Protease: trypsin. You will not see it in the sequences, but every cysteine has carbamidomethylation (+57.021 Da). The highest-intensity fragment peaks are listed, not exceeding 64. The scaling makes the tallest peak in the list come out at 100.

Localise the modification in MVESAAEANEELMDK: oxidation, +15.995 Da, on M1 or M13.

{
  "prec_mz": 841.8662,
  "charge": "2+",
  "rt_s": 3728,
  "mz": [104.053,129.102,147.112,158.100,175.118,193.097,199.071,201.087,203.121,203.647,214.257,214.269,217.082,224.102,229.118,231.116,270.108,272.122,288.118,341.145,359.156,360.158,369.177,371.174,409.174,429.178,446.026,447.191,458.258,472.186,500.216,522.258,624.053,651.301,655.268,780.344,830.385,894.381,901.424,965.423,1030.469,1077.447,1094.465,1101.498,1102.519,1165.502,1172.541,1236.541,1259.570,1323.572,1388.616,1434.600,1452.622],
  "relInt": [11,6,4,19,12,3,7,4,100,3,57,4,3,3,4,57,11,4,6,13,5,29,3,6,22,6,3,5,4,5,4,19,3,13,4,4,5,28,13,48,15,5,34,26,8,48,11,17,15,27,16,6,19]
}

The modified residue is M13: MVESAAEANEELM[Oxidation]DK. For b2 at 231.116, y8 at 965.423 and y10 at 1165.502, M13 gives a match and placement on M1 gives none.

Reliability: 99%
Peak assignments:
* 147.112 = y1 +K
* 409.174 = y3 +M[Oxidation]D
* 522.258 = y4 +L
* 651.301 = y5 +E
* 780.344 = y6 +E
* 894.381 = y7 +N
* 965.423 = y8 +A
* 1094.465 = y9 +E
* 1165.502 = y10 +A
* 1236.541 = y11 +A
* 1323.572 = y12 +S
* 1452.622 = y13 +E
* 231.116 = b2 +MV
* 360.158 = b3 +E
* 447.191 = b4 +S
* 129.102 = y1-H2O
* 458.258 = y4-CH4SO
* 830.385 = y7-CH4SO
* 901.424 = y8-CH4SO
* 1030.469 = y9-CH4SO
* 1077.447 = y9-NH3
* 1101.498 = y10-CH4SO
* 1172.541 = y11-CH4SO
* 1259.570 = y12-CH4SO
* 1388.616 = y13-CH4SO
* 1434.600 = y13-H2O
* 429.178 = b4-H2O
* 500.216 = b5-H2O
* 203.121 = a2
* 199.071 = internal ES-H2O
* 201.087 = internal AE
* 217.082 = internal ES
* 229.118 = internal VE
* 270.108 = internal ESA-H2O
* 272.122 = internal AAE
* 288.118 = internal ESA
* 359.156 = internal ESAA
* 104.053 = M immonium